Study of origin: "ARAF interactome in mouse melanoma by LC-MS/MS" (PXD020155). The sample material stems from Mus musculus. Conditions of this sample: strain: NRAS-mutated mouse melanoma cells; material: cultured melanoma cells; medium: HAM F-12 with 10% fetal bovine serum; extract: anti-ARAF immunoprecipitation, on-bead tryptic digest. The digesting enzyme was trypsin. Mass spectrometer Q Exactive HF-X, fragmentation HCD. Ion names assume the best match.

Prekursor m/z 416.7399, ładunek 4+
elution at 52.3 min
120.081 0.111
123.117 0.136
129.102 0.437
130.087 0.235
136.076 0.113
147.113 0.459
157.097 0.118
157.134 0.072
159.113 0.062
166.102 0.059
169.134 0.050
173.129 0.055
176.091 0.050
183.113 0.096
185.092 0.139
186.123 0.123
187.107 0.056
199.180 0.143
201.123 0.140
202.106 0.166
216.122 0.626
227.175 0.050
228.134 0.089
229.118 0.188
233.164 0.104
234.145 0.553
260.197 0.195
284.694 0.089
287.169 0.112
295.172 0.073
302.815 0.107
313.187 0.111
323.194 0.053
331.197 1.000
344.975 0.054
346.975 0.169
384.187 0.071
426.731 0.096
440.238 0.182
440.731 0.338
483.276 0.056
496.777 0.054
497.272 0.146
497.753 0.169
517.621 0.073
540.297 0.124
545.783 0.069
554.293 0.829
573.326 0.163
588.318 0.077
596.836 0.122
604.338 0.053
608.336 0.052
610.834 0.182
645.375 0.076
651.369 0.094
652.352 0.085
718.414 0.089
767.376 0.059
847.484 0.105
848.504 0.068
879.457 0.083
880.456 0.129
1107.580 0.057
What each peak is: y1-H2O at 129.10 | y1-NH3 at 130.09 | y1 at 147.11 | y3-H2O(2+) at 157.10 | y3(2+) at 166.10 | int. PS at 185.09 | int. GK at 186.12 | int. LI-CO at 199.18 | a2 at 201.12 | int. LI at 227.18 | int. IN at 228.13 | b2 at 229.12 | y2 at 234.15 | y3-H2O at 313.19 | y3 at 331.20 | b8(2+) at 440.73 | b9(2+) at 497.27 | y14(3+) at 517.62 | b10-NH3(2+) at 545.78 | b10(2+) at 554.29 | b11(2+) at 610.83 | y13(2+) at 718.41 | b8 at 880.46 | b10 at 1107.58
Best candidate: LDSGKELHINLIPSK [secure, 98%]
Modified residues: none | Mass error: +0.0 ppm | Matched intensity: 57% | Cleavages seen: 9 of 14 | Source protein: Heat shock protein HSP 90-alpha (Hsp90aa1, P07901)